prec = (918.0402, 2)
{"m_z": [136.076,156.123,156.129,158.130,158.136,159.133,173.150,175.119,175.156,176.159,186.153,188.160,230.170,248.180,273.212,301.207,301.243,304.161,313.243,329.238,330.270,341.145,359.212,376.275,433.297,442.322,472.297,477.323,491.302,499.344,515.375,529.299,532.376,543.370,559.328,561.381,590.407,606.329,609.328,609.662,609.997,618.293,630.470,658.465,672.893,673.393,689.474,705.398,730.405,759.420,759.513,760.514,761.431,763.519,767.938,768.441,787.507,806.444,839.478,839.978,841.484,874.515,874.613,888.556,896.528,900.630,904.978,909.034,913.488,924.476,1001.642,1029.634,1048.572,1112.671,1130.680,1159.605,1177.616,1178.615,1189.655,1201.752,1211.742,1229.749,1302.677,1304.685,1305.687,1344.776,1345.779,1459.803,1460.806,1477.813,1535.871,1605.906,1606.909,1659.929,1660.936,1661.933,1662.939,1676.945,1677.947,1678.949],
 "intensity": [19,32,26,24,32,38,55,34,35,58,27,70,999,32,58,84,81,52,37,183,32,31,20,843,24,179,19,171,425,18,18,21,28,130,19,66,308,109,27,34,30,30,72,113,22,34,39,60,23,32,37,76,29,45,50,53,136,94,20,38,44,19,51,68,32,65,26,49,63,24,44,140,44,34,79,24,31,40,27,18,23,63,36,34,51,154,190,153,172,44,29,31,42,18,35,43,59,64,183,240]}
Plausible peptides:
1. [+229.1629]-AK[+229.1629]EEITVDDK[+229.1629], 0.99
Formula: C72[13C]12H142N15[15N]3O26 | Calculated monoisotopic mass: 1834.0656 Da | Precursor mass error: +0.1 ppm | Explained intensity: 55% | Precursor neutral mass: 1834.066 Da | Stretches of unproven order: E4-I5
Peak labels: 230.170 [cleaved tag], 273.212 [a1], 301.207 [b1], 376.275 [y1], 491.302 [y2], 606.329 [y3], 630.470 [a2], 658.465 [b2], 672.893 [b8^2], 673.393 [b8^2 M+1], 705.398 [y4], 730.405 [b9^2], 759.420 [y9-NH3^2], 759.513 [a3], 767.938 [y9^2], 768.441 [y9^2 M+1], 787.507 [b3], 806.444 [y5], 909.034 [prec-H2O^2], 1001.642 [a5], 1029.634 [b5], 1048.572 [y7], 1112.671 [b6-H2O], 1130.680 [b6], 1159.605 [y8-H2O], 1177.616 [y8], 1178.615 [y8 M+1], 1201.752 [a7], 1211.742 [b7-H2O], 1229.749 [b7], 1344.776 [b8], 1345.779 [b8 M+1], 1459.803 [b9], 1460.806 [b9 M+1]

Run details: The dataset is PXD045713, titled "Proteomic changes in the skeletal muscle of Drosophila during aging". Taxonomy: Drosophila melanogaster. Conditions of this sample: run type: fraction series; strain: w1118; material: thorax (skeletal muscle), male; mixed conditions: age 1 week and 8 weeks; fraction: 8. For digestion, trypsin was used. MS instrument: Orbitrap Fusion | fragmentation: HCD.